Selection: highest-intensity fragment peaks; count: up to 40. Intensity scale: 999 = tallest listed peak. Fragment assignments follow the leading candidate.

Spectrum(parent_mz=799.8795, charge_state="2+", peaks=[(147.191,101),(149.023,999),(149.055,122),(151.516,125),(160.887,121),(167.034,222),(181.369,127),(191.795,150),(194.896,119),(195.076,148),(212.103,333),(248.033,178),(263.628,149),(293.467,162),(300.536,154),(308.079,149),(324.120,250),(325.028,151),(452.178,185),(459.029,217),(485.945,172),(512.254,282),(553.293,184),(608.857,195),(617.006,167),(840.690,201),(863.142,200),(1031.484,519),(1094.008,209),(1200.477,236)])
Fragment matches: 195.076 [b2-NH3], 212.103 [b2], 324.120 [b3-NH3], 452.178 [b4-NH3], 512.254 [y4], 1031.484 [y8]
Match: NPEQVDLYQFM(+15.99)AK (probable)
Share of listed intensity explained: 26%
Cleavages seen: 3 of 12
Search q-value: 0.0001
Source protein: Methionine--tRNA ligase, cytoplasmic (Mars1, Q68FL6)
Protein positions: 544-556
Observed mass: 1597.744 Da

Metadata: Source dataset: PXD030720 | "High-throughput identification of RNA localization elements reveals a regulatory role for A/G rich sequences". Sample origin: Mus musculus. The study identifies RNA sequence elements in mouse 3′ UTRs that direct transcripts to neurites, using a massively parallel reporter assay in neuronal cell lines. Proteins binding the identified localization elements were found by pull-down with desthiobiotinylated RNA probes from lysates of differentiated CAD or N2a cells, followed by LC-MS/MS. Recorded for this sample: material: RNA pull-down eluate from differentiated neuronal cell lysate; extract: desthiobiotinylated RNA affinity purification. The proteins underwent trypsin digestion. Source instrument: Q Exactive HF. The software merged each recognised isotope cluster into one peak at charge 1.